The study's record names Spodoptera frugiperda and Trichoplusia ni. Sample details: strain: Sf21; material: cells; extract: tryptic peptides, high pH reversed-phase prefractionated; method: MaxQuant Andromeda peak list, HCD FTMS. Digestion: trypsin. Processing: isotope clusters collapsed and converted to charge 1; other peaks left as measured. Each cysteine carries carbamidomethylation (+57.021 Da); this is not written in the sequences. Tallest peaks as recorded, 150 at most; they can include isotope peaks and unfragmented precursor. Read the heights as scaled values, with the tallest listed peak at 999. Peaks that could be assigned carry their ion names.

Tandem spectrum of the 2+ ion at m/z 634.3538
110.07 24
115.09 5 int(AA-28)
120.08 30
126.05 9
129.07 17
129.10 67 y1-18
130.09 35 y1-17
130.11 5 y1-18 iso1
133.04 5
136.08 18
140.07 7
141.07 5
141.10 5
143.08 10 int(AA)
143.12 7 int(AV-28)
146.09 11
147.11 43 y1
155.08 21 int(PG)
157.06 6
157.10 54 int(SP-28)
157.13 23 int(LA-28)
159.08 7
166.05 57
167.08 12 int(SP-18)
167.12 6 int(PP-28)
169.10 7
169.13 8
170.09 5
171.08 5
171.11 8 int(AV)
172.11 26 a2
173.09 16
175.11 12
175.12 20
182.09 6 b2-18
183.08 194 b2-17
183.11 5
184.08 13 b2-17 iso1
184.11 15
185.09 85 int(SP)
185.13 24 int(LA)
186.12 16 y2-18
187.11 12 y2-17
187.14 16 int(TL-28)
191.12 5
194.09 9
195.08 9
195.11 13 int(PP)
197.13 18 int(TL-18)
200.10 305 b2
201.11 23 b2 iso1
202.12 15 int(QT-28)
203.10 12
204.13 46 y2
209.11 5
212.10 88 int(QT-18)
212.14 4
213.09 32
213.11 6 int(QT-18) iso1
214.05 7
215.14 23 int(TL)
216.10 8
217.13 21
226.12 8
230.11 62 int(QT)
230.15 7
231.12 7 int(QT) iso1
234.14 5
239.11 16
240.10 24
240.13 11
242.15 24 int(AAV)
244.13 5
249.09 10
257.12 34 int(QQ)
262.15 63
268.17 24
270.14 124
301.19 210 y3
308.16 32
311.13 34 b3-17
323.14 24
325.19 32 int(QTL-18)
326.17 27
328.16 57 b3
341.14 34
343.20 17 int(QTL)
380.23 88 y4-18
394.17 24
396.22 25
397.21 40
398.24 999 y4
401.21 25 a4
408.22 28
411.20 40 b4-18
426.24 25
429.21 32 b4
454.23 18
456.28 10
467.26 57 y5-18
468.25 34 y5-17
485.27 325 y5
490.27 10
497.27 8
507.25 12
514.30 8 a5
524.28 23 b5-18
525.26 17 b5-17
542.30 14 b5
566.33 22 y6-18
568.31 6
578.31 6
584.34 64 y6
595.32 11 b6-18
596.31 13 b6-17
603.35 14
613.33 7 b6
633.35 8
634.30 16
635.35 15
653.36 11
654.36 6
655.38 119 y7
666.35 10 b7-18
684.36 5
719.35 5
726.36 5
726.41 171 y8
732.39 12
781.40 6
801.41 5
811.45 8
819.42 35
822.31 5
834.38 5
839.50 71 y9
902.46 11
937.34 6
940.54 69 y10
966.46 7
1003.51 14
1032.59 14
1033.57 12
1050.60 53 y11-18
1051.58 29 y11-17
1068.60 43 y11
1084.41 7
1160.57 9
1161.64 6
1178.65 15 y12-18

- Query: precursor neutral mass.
  Multiplying (m/z − 1.00728) by 2 gives a neutral mass of 1266.693 Da.

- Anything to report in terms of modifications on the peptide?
  No modification to report.

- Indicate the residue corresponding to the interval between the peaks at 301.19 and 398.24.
  The step is 97.05; proline (P) has residue mass 97.05 and matches it.

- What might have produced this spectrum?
  AQQTLAAVSPPGK
Confidence in the match: 99%

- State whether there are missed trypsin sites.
  Zero.